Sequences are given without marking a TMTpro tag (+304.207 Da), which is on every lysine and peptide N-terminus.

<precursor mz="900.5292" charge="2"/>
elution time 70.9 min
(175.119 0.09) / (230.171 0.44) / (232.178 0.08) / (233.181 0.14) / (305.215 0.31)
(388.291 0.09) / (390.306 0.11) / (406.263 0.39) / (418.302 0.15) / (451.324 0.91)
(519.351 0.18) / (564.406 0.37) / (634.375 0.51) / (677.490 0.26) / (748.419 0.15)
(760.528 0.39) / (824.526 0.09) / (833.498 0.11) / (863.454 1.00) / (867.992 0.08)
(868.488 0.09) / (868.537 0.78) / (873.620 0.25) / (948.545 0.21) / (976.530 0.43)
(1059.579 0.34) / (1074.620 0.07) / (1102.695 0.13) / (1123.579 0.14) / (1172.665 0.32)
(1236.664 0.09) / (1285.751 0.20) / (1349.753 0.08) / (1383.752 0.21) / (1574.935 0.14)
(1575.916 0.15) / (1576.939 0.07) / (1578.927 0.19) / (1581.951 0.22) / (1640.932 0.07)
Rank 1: TLDNDIM[Oxidation]LIK
Posterior probability: 99%
Also possible: none in contention
PTMs: oxidation on M7
Theoretical neutral mass: 1799.0360 Da
Mass error: +4.4 ppm
Bond coverage: 9 of 9
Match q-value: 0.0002
Order taken from the database: none
Fragment assignments:
863.454: b5
451.324: y1
634.375: b3
976.530: b6
406.263: b1
760.528: y4-CH4SO
564.406: y2
305.215: cleaved tag
677.490: y3
519.351: b2
748.419: b4
1123.579: b7
1236.664: b8
824.526: y4
1349.753: b9

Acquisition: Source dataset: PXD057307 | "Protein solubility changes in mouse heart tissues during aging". Sample from Mus musculus. Tissue fractions run on short SDS gels, in-gel trypsin digestion, 18-plex TMT labeling, pooled, basic pH reverse phase fractionation, nano C18 90 min gradient, Q Exactive HF data-dependent acquisition with HCD. Experimental condition: material: heart tissue; fraction: 40. Digestion enzyme: trypsin. The fragmentation method was HCD, and the measurements were made on Q Exactive HF.